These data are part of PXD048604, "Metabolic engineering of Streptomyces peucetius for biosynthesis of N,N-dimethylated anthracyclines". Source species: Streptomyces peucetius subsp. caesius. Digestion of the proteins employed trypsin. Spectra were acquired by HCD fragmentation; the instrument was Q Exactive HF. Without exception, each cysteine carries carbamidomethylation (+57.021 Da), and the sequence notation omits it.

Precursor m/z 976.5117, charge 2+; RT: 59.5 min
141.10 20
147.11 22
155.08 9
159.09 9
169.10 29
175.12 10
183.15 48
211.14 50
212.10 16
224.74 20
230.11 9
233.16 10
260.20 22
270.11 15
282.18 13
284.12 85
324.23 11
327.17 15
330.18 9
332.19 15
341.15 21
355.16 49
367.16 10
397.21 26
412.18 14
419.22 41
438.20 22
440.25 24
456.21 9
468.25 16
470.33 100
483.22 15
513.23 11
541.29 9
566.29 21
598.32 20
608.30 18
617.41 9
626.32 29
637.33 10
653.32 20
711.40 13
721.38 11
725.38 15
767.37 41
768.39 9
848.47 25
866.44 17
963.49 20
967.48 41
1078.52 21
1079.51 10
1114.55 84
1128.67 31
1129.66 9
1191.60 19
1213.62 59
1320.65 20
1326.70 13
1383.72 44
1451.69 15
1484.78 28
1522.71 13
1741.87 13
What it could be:
1) LPADATGLVFTVNSFSGQK, secure, 99%
PTMs: none
Molecular formula: C88H138N22O28
Theoretical neutral mass: 1951.0051 Da
Organism: Streptomyces peucetius
Precursor neutral mass: 1951.009 Da
Order not shown by the fragments: L1-P2, G17-Q18
Assigned peaks:
147.11,y(1)
332.19,y(3)
419.22,y(4)
566.29,y(5)
653.32,y(6)
767.37,y(7)
866.44,y(8)
967.48,y(9)
1114.55,y(10)
1213.62,y(11)
1326.70,y(12)
1383.72,y(13)
1484.78,y(14)
1741.87,y(17)
211.14,b(2)
282.18,b(3)
397.21,b(4)
468.25,b(5)
626.32,b(7)
608.30,b(7)-H2O
721.38,b(8)-H2O
183.15,a(2)
440.25,a(5)
598.32,a(7)
141.10,int. PA-CO
169.10,int. PA
212.10,int. ATG-H2O
230.11,int. ATG
284.12,int. PAD
355.16,int. PADA
456.21,int. PADAT
513.23,int. PADATG